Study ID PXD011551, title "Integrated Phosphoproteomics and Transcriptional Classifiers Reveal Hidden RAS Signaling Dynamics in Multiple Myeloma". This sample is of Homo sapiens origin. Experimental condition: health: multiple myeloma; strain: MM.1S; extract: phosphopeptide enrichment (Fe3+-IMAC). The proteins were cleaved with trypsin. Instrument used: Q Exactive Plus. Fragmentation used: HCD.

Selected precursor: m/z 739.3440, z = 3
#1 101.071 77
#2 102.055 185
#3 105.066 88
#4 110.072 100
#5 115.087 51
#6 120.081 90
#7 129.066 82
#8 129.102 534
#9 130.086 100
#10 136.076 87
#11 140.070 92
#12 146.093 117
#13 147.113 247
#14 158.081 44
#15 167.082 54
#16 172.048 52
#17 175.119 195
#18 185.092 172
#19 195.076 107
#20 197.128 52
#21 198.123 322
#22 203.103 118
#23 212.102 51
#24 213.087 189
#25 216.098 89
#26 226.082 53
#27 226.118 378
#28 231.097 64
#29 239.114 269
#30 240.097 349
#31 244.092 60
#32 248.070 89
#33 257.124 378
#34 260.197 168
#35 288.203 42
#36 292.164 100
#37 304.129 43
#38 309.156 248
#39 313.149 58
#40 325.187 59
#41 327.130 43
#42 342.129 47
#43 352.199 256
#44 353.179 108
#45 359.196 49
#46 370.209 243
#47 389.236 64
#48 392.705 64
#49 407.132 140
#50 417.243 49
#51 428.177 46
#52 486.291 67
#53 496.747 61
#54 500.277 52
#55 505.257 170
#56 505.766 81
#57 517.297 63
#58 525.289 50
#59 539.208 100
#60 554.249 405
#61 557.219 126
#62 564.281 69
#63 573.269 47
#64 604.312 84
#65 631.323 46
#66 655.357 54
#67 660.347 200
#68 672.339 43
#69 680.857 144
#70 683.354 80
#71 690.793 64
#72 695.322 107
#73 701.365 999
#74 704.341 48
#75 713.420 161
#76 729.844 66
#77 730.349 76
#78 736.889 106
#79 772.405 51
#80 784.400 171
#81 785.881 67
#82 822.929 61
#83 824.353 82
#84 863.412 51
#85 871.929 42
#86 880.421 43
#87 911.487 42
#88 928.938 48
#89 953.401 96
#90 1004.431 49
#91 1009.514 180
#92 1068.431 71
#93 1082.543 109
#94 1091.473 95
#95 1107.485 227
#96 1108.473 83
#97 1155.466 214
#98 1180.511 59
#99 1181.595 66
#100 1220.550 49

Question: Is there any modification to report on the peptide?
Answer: Yes; phosphorylation on S13.

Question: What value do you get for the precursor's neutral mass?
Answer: A neutral mass of 2215.010 Da follows from (m/z − 1.00728) × 3.

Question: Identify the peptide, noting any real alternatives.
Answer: {"ETENTAYKVGNES(+79.97)PVQELK": "very high, 99%"}

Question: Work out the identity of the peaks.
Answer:
m/z 129.102: y1-H2O
m/z 147.113: y1
m/z 213.087: b2-H2O
m/z 102.055: a1
m/z 260.197: y2
m/z 713.420: y6
m/z 557.219: b5-H2O
m/z 203.103: a2
m/z 1082.543: y10-H3PO4
m/z 736.889: y13-H3PO4(2+)
m/z 130.086: y1-NH3
m/z 136.076: Imm-Y
m/z 101.071: Imm-Q
m/z 785.881: y13(2+)
m/z 1181.595: y11-H3PO4
m/z 231.097: b2
m/z 389.236: y3
m/z 517.297: y4
m/z 822.929: y15-H3PO4(2+)
m/z 325.187: internal PVQ
m/z 1180.511: y10
m/z 655.357: y12-H3PO4(2+)
m/z 500.277: y4-NH3
m/z 772.405: y14-H3PO4(2+)
m/z 863.412: y15-NH3(2+)
m/z 928.938: y16(2+)
m/z 704.341: y12(2+)
m/z 342.129: b3-H2O
m/z 880.421: y7
m/z 871.929: y15(2+)
m/z 911.487: y8-H3PO4

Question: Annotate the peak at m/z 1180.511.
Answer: Ion: y10. m/z: 1180.511. Corresponds to the last 10 residues (GNESPVQELK), charge 1+.

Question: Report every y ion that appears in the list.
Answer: y1, y2, y3, y4, y6, y7, y10, y12, y13, y15 and y16.